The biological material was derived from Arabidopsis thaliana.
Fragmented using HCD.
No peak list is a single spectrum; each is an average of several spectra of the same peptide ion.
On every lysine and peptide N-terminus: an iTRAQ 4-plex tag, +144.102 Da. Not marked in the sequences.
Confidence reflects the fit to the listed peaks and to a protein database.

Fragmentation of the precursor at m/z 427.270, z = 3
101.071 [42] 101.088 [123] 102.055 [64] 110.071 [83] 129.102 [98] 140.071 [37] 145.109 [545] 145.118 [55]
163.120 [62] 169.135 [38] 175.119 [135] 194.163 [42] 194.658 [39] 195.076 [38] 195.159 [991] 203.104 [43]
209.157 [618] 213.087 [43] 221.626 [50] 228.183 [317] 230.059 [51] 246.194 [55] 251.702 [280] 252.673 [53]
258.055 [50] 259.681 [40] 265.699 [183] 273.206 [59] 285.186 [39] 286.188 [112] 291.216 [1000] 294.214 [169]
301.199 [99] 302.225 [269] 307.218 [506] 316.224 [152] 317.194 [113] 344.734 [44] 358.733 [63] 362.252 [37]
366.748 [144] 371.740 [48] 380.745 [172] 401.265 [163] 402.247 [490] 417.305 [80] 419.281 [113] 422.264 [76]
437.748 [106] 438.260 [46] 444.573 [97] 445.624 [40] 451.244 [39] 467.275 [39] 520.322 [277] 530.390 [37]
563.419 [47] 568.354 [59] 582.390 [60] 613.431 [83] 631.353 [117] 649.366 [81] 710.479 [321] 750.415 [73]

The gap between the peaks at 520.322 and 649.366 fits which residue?
gap=129.044; residue=glutamate (E); residue mass=129.043

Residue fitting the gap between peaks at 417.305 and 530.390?
A difference of 113.085 is observed; it matches leucine or isoleucine (L/I), residue mass 113.084.

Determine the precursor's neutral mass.
1278.788 Da. Working: subtract the proton mass 1.00728 from the m/z, then multiply by 3.

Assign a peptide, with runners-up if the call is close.
* KLTETQK (confidence 99%)

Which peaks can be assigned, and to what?
imm. Q = 101.071, imm. E = 102.055, tag ion = 145.109, b(1)^2 = 209.157, b(2)^2 = 265.699, y(1)-H2O = 273.206, y(1) = 291.216, b(3)-H2O^2 = 307.218, b(3)^2 = 316.224, b(4)-H2O^2 = 371.740, b(4)^2 = 380.745, y(2)-H2O = 401.265, y(2)-NH3 = 402.247, b(1) = 417.305, b(5)-H2O^2 = 422.264, y(3) = 520.322, b(2) = 530.390, b(3)-H2O = 613.431, y(4)-H2O = 631.353, y(4) = 649.366, y(5) = 750.415

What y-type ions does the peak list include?
y1, y3, y4 and y5.

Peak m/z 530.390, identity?
The m/z 530.390 peak is b(2), meaning the first 2 residues (KL), charge 1+.

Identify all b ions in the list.
b1, b2, b3 and b4.